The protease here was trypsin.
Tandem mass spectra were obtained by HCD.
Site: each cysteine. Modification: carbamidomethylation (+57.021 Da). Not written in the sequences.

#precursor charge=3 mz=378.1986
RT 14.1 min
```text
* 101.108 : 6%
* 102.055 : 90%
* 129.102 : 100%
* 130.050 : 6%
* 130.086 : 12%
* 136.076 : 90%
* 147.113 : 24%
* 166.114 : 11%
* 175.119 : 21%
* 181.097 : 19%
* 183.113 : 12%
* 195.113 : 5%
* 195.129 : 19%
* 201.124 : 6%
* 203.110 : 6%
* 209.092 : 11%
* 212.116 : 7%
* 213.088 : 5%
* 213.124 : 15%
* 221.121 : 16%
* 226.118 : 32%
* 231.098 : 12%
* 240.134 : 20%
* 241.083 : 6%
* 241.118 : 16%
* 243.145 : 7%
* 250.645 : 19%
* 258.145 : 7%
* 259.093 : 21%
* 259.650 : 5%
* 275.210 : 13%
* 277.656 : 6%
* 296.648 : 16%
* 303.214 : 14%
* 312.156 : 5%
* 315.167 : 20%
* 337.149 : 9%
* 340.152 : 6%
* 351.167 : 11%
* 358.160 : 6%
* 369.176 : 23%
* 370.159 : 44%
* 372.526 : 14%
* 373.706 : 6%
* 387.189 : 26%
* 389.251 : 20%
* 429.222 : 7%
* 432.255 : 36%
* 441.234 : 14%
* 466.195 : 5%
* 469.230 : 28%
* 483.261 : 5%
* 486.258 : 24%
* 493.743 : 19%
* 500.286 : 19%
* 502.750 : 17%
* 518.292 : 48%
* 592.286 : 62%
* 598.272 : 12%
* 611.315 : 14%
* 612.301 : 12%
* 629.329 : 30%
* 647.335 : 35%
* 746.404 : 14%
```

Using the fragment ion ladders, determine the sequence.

A neutral mass of 1131.574 Da follows from the precursor at m/z 378.1986 with charge 3+.

Starting from water plus a proton (19.018), the y series reads from the C-terminus:
y1 147.113: +128.095 = K
y2 275.210: +128.097 = K
y3 389.251: +114.041 = N
y4 518.292: +129.041 = E
y5 647.335: +129.043 = E
y6 746.404: +99.069 = V
The gap from the last y ion to the whole peptide (MH+) is 386.18, which corresponds to a gap, not read here

b fragments, read from the N-terminus, starting with one proton (1.007):
b2 258.145: +257.138 = tentatively E + K, or R + T, order unknown
b3 387.189: +129.044 = E
b4 486.258: +99.069 = V

These singly charged ions give only part of the sequence: <257.138>EVEENKK.

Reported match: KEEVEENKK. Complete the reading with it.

Gap 257.138 -> KE (257.138)
The whole peptide comes to 1131.577 Da, against 1131.574 measured.

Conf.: firm
Ions assigned: 101.108 (a1), 102.055 (Imm-E), 129.102 (y1-H2O), 130.086 (y1-NH3), 147.113 (y1), 195.129 (y3²⁺), 231.098 (int. EE-CO), 240.134 (b2-H2O), 241.083 (int. EE-H2O), 241.118 (b2-NH3), 243.145 (int. NK), 250.645 (y4-H2O²⁺), 258.145 (b2), 259.093 (int. EE), 259.650 (y4²⁺), 275.210 (y2), 315.167 (y5-H2O²⁺), 340.152 (int. EEV-H2O), 358.160 (int. EEV), 369.176 (b3-H2O), 370.159 (b3-NH3), 372.526 (precursor-NH3³⁺), 373.706 (y6²⁺), 387.189 (b3), 389.251 (y3), 429.222 (y7-H2O²⁺), 469.230 (b4-NH3), 486.258 (b4), 493.743 (b8²⁺), 500.286 (y4-H2O), 502.750 (y8²⁺), 518.292 (y4), 598.272 (b5-NH3), 629.329 (y5-H2O), 647.335 (y5), 746.404 (y6)